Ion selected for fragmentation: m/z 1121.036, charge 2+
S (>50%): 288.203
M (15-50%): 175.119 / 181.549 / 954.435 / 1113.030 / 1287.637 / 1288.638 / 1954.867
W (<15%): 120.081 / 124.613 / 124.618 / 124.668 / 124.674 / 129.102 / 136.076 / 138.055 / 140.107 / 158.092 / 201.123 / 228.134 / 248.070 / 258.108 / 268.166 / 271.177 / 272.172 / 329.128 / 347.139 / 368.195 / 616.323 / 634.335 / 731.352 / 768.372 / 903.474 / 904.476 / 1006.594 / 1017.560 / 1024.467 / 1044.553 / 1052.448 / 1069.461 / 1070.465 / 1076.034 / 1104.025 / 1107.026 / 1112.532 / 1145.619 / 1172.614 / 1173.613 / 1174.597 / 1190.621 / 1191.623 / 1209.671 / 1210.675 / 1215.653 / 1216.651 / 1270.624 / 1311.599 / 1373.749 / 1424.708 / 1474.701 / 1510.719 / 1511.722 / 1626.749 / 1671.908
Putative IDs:
1) C(+57.02)SVIRDSLLQDGEFSMDLR [very strong, 99%]
PTMs: carbamidomethylation on C1
Chemical formula: C93H153N27O33S2
Matched intensity: 64%
Bonds covered: 10 of 18
Protein: Profilin-1 (PFN1, P07737)
Position in protein: 71-89
Species: Homo sapiens
Precursor neutral mass: 2240.057 Da
Residues the ladder does not order: C1-S2, I4-R5, S7-L9, G12-E13, F14-D17
Interpreted peaks:
120.081,imm(F)
158.092,y(1)-NH3
175.119,y(1)
201.123,int SL
248.070,b(2)
271.177,y(2)-NH3
288.203,y(2)
329.128,b(3)-H2O
347.139,b(3)
616.323,b(5)
731.352,b(6)
768.372,y(6)
954.435,y(8)
1044.553,b(9)
1069.461,y(9)
1070.465,y(9) M+1
1112.532,prec-NH3++
1113.030,prec-NH3++ M+1
1172.614,b(10)
1287.637,b(11)
1288.638,b(11) M+1
1510.719,y(13)
1511.722,y(13) M+1

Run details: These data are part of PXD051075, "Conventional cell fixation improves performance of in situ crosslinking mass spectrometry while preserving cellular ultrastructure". Organisms in this study: Escherichia coli and Homo sapiens. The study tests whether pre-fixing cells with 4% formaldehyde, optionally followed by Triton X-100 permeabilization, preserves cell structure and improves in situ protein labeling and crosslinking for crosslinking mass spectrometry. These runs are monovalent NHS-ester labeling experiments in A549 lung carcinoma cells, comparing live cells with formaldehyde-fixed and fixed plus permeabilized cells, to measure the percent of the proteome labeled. Conditions of this sample: strain: A549; material: cells; treatment: no fixation; dose: 1 mM labeling reagent; time: 30 min labeling; medium: Ham's F-12K with 10% FBS. For digestion, trypsin was used. Instrument: Orbitrap Eclipse; fragmentation: HCD.